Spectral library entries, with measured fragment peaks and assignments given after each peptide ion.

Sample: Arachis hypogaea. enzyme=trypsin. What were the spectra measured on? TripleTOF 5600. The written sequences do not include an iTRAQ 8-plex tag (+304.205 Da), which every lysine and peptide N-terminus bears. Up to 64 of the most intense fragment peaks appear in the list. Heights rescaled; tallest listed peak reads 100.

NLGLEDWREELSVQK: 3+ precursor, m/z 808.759
136.077 21
141.096 34
143.109 38
159.100 21
163.107 21
201.182 91
203.184 25
219.195 45
221.197 17
230.119 17
259.098 27
269.151 22
305.207 22
323.220 17
326.159 24
344.157 17
383.232 14
399.204 17
401.195 14
418.249 14
419.244 35
419.266 21
451.320 53 y1
468.264 14
504.342 19 a2
505.301 17
516.219 14
532.344 21 b2
562.328 17
579.372 24 y2
589.268 15
589.365 17 b3
601.347 14
616.326 14
681.386 18
688.409 15
692.368 15
695.408 18
702.444 17 b4
739.904 35 y9^2
739.935 42
740.418 35
743.384 14
804.463 18
855.460 17
946.486 14
946.524 38 b6
947.509 31
966.480 14
987.506 17 b14^2
1046.519 18
1047.502 15
1060.572 39
1061.061 17
1085.543 18
1105.537 15
1132.614 14 b7
1145.582 17
1150.692 17
1174.642 34
1260.652 18
1336.727 15
1728.882 18 b12-H2O
2423.385 100
Certainty: very strong

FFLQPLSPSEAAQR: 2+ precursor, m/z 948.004
141.096 7
143.101 17
145.101 6
145.110 14
175.122 16 y1
201.179 21
219.192 23
305.208 16
323.218 8
382.176 8
424.288 21 a1
445.254 19 y4
451.315 7
452.270 45
452.289 36 b1
571.352 18 a2
599.331 21
599.358 35 b2
611.282 6
619.298 6
619.417 6
622.306 6
682.355 6
684.439 11 a3
712.405 19
712.431 27 b3
713.417 8
713.459 10
729.469 8
758.381 18 y7
759.402 8
812.498 9 a4
840.463 23
840.475 30
840.488 30 b4
840.500 28
840.524 26
845.409 23 y8
939.006 8 precursor-H2O^2
939.518 11 precursor-NH3^2
1050.615 9 b6
1055.524 57
1055.538 61
1055.551 43 y10
1055.563 33
1055.577 40
1055.588 19
1056.489 8
1056.611 9
1137.661 15 b7
1165.601 8 y11-H2O
1166.579 20 y11-NH3
1183.573 14
1183.607 20 y11
1183.626 9
1183.638 6
1184.659 6
1296.664 23
1296.742 17
1443.737 23
1443.778 41 y13
1443.834 14
1444.711 11
1894.984 100
Certainty: very strong

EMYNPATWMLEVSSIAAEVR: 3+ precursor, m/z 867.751
130.068 6
132.082 9
136.076 9 Imm-Y
141.103 7 int. PA-CO
159.094 68 Imm-W
169.097 6 int. PA
175.120 20 y1
201.125 6
217.137 7 int. ML-CO
219.193 6
243.132 8 int. LE
245.131 6 int. ML
252.136 20
257.166 8
259.096 7
270.147 9
274.188 25 y2
288.137 9
315.179 9
403.227 6 y3
434.233 8
434.259 32 b1
451.317 7
474.261 7 y4
474.280 12
545.304 17 y5
565.288 16 b2
565.310 10
658.366 6
658.386 9 y6
728.349 20 b3
728.373 11
745.403 15
745.436 15
797.390 6
814.392 7
814.419 7
825.358 6
832.448 55 y8
832.479 8
842.395 100 b4
842.425 33
931.489 11
931.519 21 y9
931.549 13
939.436 6
1010.476 11
1010.487 6 b6
1010.500 6 y18-NH3^2
1060.542 27
1060.584 14 y10
1076.491 6
1093.489 20
1093.525 44 b7-H2O
1093.563 14
1111.501 9
1111.541 13 b7
1111.571 16
1173.596 10
1173.640 24 y11
1173.676 12
1269.621 7
1279.600 34 b8-H2O
1305.683 6
Certainty: very strong

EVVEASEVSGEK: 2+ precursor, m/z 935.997
141.095 25
143.104 19
201.180 57
203.186 23
205.189 23
219.193 81
305.211 34 whole tag
355.168 14
432.135 14
433.252 20
434.246 100 b1
434.267 66
451.316 53 y1
505.325 23 a2
506.230 19
533.308 66
533.327 19 b2
533.336 23
597.277 14
632.390 76 b3
632.419 19
633.422 23
637.385 23 y3
647.289 15
717.357 14
724.406 75 y4
724.445 23
733.428 23
761.392 33
761.444 61 b4
762.430 19
774.421 14
823.481 33 y5
832.464 56 b5
927.004 33 precursor-H2O^2
1039.563 82 y7
1048.540 47 b7
1110.589 56 y8
1147.597 28 b8
1148.583 19
1216.687 15
1228.589 14
1234.624 53 b9
1239.625 85 y9
1338.663 33
1338.751 15
1339.708 20
1348.705 20
1349.672 23
1437.757 66 y11
1437.850 20
1438.794 33
Certainty: very strong

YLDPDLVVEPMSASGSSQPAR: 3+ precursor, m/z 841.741
136.079 36 Imm-Y
138.052 36
145.101 26
147.113 27
159.100 26
160.093 31
161.109 33
201.110 64
201.189 52
203.116 31
219.193 52
255.092 57
259.091 36
316.130 21
317.172 23
326.193 26
328.116 21 int. DPD
338.162 19
343.209 21 y3
359.155 21
418.206 21
451.319 37
453.235 21
468.276 42 b1
496.263 21
505.316 18
569.357 21
581.365 21 b2
602.347 21
654.331 21
696.362 38
696.401 83 b3
702.368 21
735.440 17
738.444 18
762.396 36
789.397 31 y8
823.477 17
832.384 21
853.503 21
860.451 21
895.484 17
908.458 79 b5
908.522 26
947.458 33 y10
947.521 24
948.425 21
948.484 21
1020.552 22
1021.526 100
1021.591 26
1078.488 43 y11
1120.609 31 b7
1121.636 18
1157.549 26 y12-H2O
1175.557 83 y12
1304.601 29 y13
1305.661 26
1348.716 33 b9
1376.852 17
1532.864 18
Certainty: very strong

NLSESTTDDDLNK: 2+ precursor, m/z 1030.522
127.038 2
145.110 3
201.177 3
201.185 4
203.182 2
204.086 2
219.192 4
305.208 5
345.175 1
366.143 1
418.263 1
419.236 1
419.267 6 b1
420.252 1
451.318 4 y1
504.341 4 a2
532.312 2
532.347 6 b2
565.366 5 y2
583.240 1
590.368 1
619.352 2
619.408 1
649.396 1
661.287 1
678.441 5 y3
714.376 2
748.418 5 b4
749.397 2
793.448 4
793.485 4 y4
793.509 3
835.458 3 b5
896.933 1
908.473 4
909.513 3
977.540 3
1021.545 3 precursor-H2O^2
1022.011 6 precursor-NH3^2
1124.561 2 y7
1152.532 2
1152.567 4 b8
1152.596 2
1226.661 2
1267.567 3
1267.612 3 b9
1267.652 1
1312.608 2
1312.679 5 y9
1382.628 7 b10
1383.685 3
1427.719 4
1428.692 5
1428.759 2
1430.719 2
1496.698 2
1630.791 4
1634.810 2
2060.031 100
2060.109 59
Certainty: very strong